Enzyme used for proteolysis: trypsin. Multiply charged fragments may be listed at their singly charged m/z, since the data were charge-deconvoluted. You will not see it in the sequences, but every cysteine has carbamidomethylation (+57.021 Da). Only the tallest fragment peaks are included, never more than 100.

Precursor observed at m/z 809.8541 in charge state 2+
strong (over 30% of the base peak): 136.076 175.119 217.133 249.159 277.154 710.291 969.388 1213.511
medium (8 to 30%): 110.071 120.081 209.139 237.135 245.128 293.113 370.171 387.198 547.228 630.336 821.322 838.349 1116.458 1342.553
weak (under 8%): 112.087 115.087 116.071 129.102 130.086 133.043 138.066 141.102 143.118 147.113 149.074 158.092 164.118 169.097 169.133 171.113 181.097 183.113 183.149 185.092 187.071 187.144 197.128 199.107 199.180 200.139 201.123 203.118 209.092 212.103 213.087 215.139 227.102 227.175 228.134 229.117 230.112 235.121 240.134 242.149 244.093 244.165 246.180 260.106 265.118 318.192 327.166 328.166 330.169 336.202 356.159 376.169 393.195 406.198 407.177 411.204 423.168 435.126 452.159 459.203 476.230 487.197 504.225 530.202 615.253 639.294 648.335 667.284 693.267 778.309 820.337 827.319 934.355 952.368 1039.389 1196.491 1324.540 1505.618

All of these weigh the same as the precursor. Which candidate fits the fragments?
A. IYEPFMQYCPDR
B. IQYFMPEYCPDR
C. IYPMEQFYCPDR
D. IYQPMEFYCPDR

Candidate A. Matched b and y ions: 12 for A, 6 for B, 7 for C and 7 for D.

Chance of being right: 0.99
Ions assigned: 112.087 (imm. R-NH3), 120.081 (imm. F), 133.043 (imm. C(cam)), 136.076 (imm. Y), 158.092 (y1-NH3), 175.119 (y1), 185.092 (internal PD-CO), 199.107 (internal EP-CO), 209.092 (internal EP-H2O), 213.087 (internal PD), 217.133 (internal PF-CO), 227.102 (internal EP), 245.128 (internal PF), 249.159 (a2), 260.106 (internal MQ), 265.118 (internal YE-CO), 277.154 (b2), 293.113 (internal YE), 370.171 (y3-NH3), 376.169 (internal PFM), 387.198 (y3), 406.198 (b3), 407.177 (internal FMQ), 423.168 (internal MQY), 452.159 (internal QYC), 504.225 (internal PFMQ), 530.202 (y4-NH3), 547.228 (y4), 693.267 (y5-NH3), 710.291 (y5), 820.337 (y6-H2O), 821.322 (y6-NH3), 827.319 (internal PFMQYC), 838.349 (y6), 952.368 (y7-NH3), 969.388 (y7), 1116.458 (y8), 1196.491 (y9-NH3), 1213.511 (y9), 1324.540 (y10-H2O), 1342.553 (y10), 1505.618 (y11)